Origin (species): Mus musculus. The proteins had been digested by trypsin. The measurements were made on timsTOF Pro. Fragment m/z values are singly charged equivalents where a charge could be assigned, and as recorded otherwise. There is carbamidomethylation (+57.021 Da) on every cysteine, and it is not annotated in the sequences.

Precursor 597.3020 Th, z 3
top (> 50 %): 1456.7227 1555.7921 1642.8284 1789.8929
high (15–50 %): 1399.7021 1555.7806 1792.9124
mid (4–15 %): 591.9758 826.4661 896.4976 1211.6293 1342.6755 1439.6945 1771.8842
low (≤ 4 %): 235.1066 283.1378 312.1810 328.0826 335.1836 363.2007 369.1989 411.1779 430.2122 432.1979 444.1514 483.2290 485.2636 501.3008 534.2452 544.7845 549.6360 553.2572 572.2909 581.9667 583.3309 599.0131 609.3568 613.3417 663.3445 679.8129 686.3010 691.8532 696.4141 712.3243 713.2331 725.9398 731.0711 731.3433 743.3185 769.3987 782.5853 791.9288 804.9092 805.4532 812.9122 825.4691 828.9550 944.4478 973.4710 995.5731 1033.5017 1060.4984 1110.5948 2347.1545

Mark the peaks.
312.1810 y2 | 369.1989 y3 | 583.3309 y4 | 696.4141 y5 | 825.4691 y6 | 896.4976 y7 | 995.5731 y8 | 1110.5948 y9 | 1211.6293 y10 | 1342.6755 y11 | 1399.7021 y12 | 1456.7227 y13 | 1555.7921 y14 | 1642.8284 y15 | 235.1066 b2 | 691.8532 y12-NH3 2+ | 1439.6945 y13-NH3 | 769.3987 y14-H2O 2+ | 812.9122 y15-H2O 2+ | 430.2122 b5-H2O | 731.3433 b14-NH3 2+ | 1789.8929 p

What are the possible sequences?
  FSVGGMTDVAEIK(+86.04)GHR, 90%

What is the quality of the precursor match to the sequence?
Error +0.7 ppm vs. calculated m/z 597.3016.